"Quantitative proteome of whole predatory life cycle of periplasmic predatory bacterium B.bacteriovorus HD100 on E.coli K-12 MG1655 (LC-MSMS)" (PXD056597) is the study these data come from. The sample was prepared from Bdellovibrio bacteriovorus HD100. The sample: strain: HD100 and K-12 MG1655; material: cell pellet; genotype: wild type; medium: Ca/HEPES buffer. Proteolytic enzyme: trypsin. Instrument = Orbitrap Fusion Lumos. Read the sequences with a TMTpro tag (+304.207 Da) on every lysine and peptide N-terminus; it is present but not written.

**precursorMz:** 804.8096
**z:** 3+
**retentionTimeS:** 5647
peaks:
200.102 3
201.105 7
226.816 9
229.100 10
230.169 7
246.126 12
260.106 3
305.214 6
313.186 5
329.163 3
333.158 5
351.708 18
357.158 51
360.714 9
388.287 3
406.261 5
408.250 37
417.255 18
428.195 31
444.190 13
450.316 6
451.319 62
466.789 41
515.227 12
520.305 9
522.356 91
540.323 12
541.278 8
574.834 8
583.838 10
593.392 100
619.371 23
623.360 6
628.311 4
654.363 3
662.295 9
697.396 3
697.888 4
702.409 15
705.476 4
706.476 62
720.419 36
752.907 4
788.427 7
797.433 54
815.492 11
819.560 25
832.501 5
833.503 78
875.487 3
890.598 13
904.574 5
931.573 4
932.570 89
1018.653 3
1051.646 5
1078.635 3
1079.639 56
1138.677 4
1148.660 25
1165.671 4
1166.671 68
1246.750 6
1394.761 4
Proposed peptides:
#1 TNVTLVFSPMQALLAAK, probability 99%
Modified residues: only the fixed ones; Monoisotopic mass: 2411.4107 Da; Intensity explained: 74%; Protein match: Probable transaldolase (tal, Q6MRM6); Order taken from the database: P9-M10
Peak annotations: 200.102 is QA internal, 201.105 is PM-CO internal, 229.100 is PM internal, 260.106 is MQ internal, 305.214 is tag ion, 313.186 is QAL internal, 357.158 is PMQ internal, 406.261 is b_1, 428.195 is PMQA internal, 444.190 is SPMQ internal, 451.319 is y_1, 520.305 is b_2, 522.356 is y_2, 541.278 is PMQAL internal, 593.392 is y_3, 619.371 is b_3, 654.363 is PMQALL internal, 702.409 is b_4-H2O, 706.476 is y_4, 720.419 is b_4, 815.492 is b_5-H2O, 819.560 is y_5, 833.503 is b_5, 890.598 is y_6, 904.574 is a_6, 932.570 is b_6, 1018.653 is y_7, 1051.646 is a_7, 1079.639 is b_7, 1138.677 is a_8, 1148.660 is b_8-H2O, 1166.671 is b_8, 1246.750 is y_9, 1394.761 is b_10